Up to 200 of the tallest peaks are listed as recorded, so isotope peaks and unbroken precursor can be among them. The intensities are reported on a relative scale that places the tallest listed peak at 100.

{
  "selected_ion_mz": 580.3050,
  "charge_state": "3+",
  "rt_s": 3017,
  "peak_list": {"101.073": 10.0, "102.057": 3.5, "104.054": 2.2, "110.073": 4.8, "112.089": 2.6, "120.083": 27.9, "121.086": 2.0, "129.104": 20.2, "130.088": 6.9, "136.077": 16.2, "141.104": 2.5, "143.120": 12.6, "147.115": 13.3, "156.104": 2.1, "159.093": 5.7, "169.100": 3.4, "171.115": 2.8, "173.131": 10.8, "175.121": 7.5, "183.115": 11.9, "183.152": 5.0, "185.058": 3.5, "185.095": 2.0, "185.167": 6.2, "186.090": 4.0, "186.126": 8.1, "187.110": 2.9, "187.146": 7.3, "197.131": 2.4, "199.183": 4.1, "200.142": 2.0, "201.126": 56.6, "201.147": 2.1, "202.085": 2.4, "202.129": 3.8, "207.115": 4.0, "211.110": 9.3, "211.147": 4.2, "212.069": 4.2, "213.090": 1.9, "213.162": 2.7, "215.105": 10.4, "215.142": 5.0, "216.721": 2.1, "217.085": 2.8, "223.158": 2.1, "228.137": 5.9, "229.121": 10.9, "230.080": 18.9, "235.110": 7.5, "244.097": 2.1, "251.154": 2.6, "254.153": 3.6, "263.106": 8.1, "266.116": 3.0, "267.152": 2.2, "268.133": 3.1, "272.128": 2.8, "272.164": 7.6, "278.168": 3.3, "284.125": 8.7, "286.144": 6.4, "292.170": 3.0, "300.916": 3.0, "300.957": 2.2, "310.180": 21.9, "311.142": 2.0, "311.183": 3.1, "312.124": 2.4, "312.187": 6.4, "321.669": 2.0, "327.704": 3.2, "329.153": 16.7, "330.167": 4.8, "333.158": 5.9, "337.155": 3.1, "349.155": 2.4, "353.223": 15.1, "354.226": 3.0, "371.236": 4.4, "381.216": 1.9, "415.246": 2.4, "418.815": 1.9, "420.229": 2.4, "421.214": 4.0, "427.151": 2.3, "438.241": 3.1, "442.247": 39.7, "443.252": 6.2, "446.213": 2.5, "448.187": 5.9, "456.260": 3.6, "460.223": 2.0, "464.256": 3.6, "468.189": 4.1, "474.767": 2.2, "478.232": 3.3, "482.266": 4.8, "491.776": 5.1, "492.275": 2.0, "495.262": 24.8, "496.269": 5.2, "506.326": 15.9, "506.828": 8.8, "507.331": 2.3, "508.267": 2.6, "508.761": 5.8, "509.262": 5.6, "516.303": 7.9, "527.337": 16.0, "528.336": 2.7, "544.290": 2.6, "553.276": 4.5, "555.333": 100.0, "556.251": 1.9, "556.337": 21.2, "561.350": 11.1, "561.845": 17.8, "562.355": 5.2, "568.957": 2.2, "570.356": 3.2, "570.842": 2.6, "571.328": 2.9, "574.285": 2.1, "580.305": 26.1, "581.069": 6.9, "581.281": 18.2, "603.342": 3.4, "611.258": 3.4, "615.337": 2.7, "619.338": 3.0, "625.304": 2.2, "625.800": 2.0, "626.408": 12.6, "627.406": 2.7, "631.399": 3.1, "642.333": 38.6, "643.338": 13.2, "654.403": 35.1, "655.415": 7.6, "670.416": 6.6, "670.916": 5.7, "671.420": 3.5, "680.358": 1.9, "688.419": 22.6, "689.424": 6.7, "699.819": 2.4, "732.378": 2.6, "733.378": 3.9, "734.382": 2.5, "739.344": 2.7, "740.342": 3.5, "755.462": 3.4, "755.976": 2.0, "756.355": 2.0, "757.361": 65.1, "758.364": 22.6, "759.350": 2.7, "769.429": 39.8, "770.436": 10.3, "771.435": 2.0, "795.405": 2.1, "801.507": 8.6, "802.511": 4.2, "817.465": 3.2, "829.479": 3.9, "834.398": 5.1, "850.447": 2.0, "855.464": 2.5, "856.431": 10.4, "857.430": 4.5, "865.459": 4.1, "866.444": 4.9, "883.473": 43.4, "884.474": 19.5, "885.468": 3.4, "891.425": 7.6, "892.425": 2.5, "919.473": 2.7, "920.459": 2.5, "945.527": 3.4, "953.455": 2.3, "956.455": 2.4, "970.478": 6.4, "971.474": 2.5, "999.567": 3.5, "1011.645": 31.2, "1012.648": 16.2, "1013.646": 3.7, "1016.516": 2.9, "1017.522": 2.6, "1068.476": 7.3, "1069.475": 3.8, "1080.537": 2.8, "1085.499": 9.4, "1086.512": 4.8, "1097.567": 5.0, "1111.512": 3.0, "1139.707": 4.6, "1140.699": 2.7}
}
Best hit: RGDLLVDNVDFGQYK
Assignment confidence: almost certain
Mods: none | Molecular formula: C77H119N21O25 | Calculated monoisotopic mass: 1737.8686 Da | Precursor error: +14.1 ppm | Backbone bonds with an ion: 12 of 14 | Taxon: Carnobacterium maltaromaticum | Observed mass: 1737.893 Da | Stretches of unproven order: R1-G2, D3-L4
What each peak is: 101.073 imm. Q, 112.089 imm. R-17, 120.083 imm. F, 121.086 imm. F 13C, 129.104 y1-18, 130.088 y1-17, 136.077 imm. Y, 147.115 y1, 185.167 internal LV-28, 186.090 internal GQ, 187.110 internal VD-28, 202.085 internal DN-28, 211.110 y3-17(2+), 213.162 internal LV, 215.105 internal VD, 230.080 internal DN, 235.110 internal DF-28, 263.106 internal DF, 278.168 b5(2+), 292.170 y2-18, 310.180 y2, 311.183 y2 13C, 321.669 y5(2+), 327.704 b6(2+), 333.158 internal FGQ, 349.155 internal GQY, 420.229 y3-18, 421.214 y3-17, 438.241 y3, 442.247 b4, 443.252 b4 13C, 448.187 internal DFGQ, 478.232 y4-17, 491.776 b9(2+), 492.275 b9(2+) 13C, 495.262 y4, 496.269 y4 13C, 509.262 y13(3+), 527.337 a5, 528.336 a5 13C, 555.333 b5, 556.337 b5 13C, 580.305 parent(3+), 625.304 y5-17, 626.408 a6, 627.406 a6 13C, 642.333 y5, 643.338 y5 13C, 654.403 b6, 739.344 y6-18, 740.342 y6-17, 757.361 y6, 758.364 y6 13C, 769.429 b7, 770.436 b7 13C, 771.435 b7 13C2, 856.431 y7, 857.430 y7 13C, 865.459 b8-18, 866.444 b8-17, 883.473 b8, 884.474 b8 13C, 953.455 y8-17, 970.478 y8, 971.474 y8 13C, 1068.476 y9-17, 1069.475 y9-17 13C, 1080.537 b10-17, 1085.499 y9, 1086.512 y9 13C, 1097.567 b10
Another precursor seems to contribute: EVGITVQPLIGGASIKR, charge 3, m/z 580.02; its peaks: 175.121 y1, 229.121 b2, 286.144 b3, 631.399 y6, 688.419 y7, 801.507 y8, 1011.645 y10, 1139.707 y11

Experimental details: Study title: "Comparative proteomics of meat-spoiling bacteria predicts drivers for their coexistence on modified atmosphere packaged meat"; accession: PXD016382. Sample conditions: material: bacterial cells; medium: meat simulation medium; time: exponential growth phase. The digestion used trypsin. Acquisition details: instrument Q Exactive HF-X, fragmentation HCD.